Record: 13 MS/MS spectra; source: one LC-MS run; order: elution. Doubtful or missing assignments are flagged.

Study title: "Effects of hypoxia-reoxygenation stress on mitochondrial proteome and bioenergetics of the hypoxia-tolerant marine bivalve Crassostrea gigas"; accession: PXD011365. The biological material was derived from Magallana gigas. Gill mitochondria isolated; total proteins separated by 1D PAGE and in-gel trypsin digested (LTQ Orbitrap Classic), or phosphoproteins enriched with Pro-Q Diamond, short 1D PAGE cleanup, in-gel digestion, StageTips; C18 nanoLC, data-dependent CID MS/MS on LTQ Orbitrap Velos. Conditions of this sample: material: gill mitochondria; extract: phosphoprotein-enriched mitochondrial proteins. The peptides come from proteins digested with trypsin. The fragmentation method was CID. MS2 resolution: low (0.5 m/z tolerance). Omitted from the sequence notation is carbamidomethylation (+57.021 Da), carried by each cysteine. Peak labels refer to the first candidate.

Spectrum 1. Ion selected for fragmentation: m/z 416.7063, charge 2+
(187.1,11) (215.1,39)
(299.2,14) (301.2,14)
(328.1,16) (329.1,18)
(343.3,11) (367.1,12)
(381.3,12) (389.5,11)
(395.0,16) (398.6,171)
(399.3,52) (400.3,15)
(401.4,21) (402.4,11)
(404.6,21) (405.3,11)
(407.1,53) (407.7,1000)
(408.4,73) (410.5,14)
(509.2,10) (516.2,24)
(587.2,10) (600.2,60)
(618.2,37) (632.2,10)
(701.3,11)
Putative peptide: unidentified

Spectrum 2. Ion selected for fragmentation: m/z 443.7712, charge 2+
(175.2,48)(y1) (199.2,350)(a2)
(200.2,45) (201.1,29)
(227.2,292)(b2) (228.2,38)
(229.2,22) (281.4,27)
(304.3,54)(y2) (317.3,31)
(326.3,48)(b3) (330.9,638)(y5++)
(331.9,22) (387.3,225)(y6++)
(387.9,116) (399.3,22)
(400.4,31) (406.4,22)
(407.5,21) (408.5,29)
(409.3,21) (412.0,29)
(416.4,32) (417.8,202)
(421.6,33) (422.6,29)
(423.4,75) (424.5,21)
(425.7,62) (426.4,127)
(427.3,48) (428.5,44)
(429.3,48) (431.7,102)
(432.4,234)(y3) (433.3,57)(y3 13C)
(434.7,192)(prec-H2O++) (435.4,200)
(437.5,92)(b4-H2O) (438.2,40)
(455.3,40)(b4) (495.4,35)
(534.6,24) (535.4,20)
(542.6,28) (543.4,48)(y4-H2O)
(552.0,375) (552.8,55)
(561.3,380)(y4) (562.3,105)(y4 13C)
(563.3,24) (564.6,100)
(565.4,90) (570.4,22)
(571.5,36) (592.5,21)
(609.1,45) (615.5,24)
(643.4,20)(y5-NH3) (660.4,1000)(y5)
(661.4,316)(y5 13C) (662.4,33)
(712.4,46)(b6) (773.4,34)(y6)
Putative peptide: LLVEKER
Conf.: 90%
Could also be: none
Mods: none

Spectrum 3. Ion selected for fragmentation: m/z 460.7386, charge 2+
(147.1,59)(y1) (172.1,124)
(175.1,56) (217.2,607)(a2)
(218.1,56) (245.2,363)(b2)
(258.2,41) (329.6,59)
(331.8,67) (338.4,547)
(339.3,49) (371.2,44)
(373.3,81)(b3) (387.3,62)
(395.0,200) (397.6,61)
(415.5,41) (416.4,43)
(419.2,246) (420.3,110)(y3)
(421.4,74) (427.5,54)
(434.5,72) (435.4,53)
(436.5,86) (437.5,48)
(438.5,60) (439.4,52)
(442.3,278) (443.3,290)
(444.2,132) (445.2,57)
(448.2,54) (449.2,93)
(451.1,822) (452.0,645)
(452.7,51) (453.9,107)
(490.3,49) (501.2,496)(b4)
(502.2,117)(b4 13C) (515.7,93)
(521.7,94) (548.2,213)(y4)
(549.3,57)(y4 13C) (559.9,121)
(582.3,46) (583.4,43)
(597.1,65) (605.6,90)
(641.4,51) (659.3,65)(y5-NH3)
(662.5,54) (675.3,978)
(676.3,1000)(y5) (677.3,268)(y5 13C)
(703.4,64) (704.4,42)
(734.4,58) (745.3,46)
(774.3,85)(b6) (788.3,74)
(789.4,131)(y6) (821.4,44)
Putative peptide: MLQQCIK
Conf.: 70%
Could also be: none

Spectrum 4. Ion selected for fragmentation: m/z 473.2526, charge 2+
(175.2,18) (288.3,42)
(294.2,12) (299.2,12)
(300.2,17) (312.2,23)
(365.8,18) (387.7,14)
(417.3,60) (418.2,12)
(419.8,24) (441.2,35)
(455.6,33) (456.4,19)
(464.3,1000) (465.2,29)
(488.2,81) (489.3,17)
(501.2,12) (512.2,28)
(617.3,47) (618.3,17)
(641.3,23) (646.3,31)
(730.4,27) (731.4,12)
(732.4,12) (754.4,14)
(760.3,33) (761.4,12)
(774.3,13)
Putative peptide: no reliable match

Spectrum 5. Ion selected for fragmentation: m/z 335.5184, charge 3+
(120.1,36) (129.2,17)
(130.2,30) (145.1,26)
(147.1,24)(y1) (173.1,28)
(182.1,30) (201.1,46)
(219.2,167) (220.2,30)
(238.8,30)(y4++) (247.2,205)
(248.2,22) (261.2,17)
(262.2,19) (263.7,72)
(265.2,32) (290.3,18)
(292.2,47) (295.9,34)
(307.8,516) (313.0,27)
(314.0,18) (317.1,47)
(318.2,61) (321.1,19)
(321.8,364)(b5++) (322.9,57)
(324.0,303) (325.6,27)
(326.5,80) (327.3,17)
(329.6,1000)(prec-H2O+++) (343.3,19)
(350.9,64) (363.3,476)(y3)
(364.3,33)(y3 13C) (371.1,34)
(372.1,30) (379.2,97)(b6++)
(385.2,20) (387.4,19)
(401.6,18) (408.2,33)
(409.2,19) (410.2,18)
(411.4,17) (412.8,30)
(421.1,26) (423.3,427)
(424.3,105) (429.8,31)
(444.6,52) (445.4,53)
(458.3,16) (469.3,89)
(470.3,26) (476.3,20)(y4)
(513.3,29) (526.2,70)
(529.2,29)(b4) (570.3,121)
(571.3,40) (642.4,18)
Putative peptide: WVKDLDTK
Conf.: 55%
Could also be: KVDWLTDK 20%
More than one peptide fits the precursor and some of the fragments.

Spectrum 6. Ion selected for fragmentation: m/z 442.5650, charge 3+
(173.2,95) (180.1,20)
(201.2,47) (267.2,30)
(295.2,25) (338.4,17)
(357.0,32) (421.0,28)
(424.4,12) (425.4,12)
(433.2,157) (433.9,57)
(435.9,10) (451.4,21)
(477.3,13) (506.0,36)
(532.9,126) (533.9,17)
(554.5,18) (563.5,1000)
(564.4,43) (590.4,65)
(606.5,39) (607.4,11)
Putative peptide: not identified

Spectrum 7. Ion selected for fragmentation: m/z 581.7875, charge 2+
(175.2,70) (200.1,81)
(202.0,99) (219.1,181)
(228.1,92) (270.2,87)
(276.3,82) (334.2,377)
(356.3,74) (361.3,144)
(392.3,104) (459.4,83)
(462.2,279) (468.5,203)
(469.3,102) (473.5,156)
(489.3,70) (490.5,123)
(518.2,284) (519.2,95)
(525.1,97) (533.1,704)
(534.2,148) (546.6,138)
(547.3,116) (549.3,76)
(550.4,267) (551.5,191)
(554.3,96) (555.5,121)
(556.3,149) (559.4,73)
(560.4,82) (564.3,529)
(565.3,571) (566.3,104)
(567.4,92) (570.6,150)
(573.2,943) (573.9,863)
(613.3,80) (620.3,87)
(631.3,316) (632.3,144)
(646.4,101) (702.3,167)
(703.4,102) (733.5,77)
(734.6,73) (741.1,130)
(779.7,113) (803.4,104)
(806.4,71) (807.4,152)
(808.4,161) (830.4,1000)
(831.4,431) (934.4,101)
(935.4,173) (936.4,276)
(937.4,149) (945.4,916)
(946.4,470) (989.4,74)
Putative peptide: no confident match

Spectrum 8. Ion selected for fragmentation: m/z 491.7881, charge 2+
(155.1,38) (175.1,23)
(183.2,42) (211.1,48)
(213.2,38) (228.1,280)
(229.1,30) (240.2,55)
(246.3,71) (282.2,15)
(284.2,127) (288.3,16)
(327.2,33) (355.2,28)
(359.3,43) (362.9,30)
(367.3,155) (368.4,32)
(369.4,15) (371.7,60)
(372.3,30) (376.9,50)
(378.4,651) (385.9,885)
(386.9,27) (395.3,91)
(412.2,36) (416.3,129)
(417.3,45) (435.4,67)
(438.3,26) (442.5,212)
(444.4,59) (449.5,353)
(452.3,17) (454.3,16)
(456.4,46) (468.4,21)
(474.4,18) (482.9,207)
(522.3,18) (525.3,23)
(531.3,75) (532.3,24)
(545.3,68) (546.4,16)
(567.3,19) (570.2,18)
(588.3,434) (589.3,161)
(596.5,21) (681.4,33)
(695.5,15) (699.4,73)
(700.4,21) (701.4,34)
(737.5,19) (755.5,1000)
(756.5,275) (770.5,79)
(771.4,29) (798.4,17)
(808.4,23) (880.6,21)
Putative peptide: unassigned

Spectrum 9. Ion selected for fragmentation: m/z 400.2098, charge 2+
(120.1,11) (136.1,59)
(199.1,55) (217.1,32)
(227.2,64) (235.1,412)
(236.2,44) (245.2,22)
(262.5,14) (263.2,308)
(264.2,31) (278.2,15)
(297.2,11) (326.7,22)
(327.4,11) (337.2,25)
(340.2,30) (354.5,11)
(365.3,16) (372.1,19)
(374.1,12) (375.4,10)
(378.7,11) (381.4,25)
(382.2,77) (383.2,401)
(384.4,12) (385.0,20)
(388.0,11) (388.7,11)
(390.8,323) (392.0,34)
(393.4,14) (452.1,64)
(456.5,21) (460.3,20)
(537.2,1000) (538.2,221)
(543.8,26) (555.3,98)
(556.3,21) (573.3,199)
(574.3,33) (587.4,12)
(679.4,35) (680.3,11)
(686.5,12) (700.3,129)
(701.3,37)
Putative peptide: unidentified

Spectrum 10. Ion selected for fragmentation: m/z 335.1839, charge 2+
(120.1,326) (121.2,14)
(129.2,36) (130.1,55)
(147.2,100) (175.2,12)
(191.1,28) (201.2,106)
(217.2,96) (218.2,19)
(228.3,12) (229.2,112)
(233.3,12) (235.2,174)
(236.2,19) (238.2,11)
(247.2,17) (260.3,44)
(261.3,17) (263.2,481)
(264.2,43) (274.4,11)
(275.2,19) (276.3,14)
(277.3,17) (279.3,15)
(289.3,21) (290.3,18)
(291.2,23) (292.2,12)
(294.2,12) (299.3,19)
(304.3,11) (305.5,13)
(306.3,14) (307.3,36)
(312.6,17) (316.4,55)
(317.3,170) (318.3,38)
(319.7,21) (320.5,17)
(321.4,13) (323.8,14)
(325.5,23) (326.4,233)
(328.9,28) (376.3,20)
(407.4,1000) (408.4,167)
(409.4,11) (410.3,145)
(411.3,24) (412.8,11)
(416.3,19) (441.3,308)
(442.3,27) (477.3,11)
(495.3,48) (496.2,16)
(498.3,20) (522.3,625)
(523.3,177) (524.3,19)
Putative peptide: unidentified

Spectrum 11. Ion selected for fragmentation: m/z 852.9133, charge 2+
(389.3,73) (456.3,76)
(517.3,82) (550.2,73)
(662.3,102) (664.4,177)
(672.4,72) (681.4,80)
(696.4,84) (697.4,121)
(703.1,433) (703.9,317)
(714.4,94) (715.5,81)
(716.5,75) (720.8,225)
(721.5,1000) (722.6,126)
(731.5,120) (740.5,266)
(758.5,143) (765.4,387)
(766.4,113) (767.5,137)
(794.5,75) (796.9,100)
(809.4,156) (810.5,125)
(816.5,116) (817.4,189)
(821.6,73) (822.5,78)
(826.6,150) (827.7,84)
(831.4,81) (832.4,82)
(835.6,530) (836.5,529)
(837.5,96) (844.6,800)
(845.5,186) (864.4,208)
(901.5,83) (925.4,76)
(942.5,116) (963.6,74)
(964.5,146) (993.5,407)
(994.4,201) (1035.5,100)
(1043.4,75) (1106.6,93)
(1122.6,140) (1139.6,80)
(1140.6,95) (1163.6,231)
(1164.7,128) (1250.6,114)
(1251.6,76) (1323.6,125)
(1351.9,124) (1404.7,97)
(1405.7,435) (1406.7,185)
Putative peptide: no reliable match

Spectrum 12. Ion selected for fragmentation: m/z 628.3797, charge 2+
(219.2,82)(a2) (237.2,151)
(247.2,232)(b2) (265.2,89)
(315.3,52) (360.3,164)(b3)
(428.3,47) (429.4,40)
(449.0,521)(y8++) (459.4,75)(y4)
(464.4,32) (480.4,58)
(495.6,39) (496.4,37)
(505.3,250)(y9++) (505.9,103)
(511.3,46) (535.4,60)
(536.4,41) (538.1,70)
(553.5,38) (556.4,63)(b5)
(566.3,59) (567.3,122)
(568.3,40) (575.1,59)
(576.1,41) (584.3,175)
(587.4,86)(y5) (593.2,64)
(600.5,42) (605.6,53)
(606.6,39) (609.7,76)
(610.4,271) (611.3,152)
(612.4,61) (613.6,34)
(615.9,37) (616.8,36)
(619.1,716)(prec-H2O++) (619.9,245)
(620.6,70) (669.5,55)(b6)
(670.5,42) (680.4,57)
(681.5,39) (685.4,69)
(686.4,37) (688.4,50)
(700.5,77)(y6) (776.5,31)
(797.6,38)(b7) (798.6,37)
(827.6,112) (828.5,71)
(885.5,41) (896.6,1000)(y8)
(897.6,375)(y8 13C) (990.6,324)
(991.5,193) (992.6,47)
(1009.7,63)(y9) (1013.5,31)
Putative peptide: VFIPVLQGLNR
Conf.: 75%
Could also be: none

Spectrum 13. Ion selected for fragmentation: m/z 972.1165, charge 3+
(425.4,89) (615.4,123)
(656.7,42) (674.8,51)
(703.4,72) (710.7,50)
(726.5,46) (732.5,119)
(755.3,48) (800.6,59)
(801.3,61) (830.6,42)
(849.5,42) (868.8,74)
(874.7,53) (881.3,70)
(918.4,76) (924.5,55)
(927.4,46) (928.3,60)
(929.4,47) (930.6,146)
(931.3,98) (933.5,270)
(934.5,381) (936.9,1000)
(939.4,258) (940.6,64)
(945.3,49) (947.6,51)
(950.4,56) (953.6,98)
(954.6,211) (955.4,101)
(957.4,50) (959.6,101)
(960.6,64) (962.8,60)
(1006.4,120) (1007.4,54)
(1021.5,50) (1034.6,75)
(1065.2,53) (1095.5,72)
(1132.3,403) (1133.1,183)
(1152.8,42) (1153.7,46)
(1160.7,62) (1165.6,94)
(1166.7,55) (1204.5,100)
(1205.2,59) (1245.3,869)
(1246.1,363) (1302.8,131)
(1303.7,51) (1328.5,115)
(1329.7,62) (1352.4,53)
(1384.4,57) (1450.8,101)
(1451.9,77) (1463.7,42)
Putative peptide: none found